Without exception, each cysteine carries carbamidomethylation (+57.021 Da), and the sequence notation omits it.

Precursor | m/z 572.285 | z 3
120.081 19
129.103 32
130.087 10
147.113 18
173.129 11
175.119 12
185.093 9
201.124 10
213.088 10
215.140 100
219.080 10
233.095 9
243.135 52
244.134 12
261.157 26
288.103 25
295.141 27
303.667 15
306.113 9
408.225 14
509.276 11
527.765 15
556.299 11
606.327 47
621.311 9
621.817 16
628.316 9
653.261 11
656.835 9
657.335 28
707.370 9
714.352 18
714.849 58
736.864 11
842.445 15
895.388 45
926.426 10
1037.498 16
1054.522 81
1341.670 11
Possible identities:
- LEMSSLPDLTPTFNK and a sodium ion in place of a proton (+21.982 Da), position not fixed by the fragments - fairly confident, 90%
From protein: Laminin subunit beta-3 (LAMB3, Q13751); Taxon: Homo sapiens; Neutral mass: 1713.833 Da
Fragment annotation: 147.113 (y1), 261.157 (y2), 408.225 (y3), 509.276 (y4), 606.327 (y5), 303.667 (y5 2+), 707.370 (y6), 1054.522 (y9), 527.765 (y9 2+), 1341.670 (y12), 736.864 (y13 2+), 243.135 (b2), 895.388 (b8), 129.103 (y1-H2O), 130.087 (y1-NH3), 1037.498 (y9-NH3), 215.140 (a2), 173.129 (int. SL-CO), 201.124 (int. SL), 219.080 (int. MS), 288.103 (int. MSS-H2O), 306.113 (int. MSS), 120.081 (imm(F))

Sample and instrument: The sample is from Homo sapiens. The peptides result from digestion with trypsin. MS instrument: Q Exactive HF.